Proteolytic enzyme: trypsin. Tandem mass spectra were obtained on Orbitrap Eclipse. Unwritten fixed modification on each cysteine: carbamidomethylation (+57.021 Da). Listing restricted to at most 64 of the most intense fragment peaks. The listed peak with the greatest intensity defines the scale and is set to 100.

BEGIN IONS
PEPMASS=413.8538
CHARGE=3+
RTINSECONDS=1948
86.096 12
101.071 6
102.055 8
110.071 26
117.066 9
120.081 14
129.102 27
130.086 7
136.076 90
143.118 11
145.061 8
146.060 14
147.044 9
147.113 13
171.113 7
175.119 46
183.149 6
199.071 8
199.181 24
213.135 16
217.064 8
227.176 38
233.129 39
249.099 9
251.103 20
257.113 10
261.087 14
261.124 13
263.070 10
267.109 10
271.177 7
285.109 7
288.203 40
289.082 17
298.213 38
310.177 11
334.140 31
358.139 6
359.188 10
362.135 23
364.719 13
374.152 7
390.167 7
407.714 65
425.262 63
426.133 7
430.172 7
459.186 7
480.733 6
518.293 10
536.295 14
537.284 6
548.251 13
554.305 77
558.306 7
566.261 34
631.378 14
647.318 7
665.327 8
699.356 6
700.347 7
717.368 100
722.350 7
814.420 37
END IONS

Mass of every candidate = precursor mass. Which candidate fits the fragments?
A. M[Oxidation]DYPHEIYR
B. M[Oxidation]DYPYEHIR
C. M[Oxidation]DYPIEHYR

B, peptide M[Oxidation]DYPYEHIR. In terms of matched b and y ions, the counts are 7 for A, 11 for B and 7 for C.

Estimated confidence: very strong
Ion assignments:
86.096 imm L/I
102.055 imm E
110.071 imm H
136.076 imm Y
175.119 y1
199.071 b2-CH4SO
213.135 y3++
233.129 internal-YP-CO
249.099 internal-EH-H2O
261.124 internal-YP
263.070 b2
267.109 internal-EH
271.177 y2-NH3
288.203 y2
359.188 y5++
362.135 b3-CH4SO
390.167 internal-PYE
407.714 y6++
425.262 y3
426.133 b3
430.172 internal-YEH
459.186 b4-CH4SO
480.733 y7-NH3++
536.295 y4-H2O
554.305 y4
699.356 y5-H2O
700.347 y5-NH3
717.368 y5
814.420 y6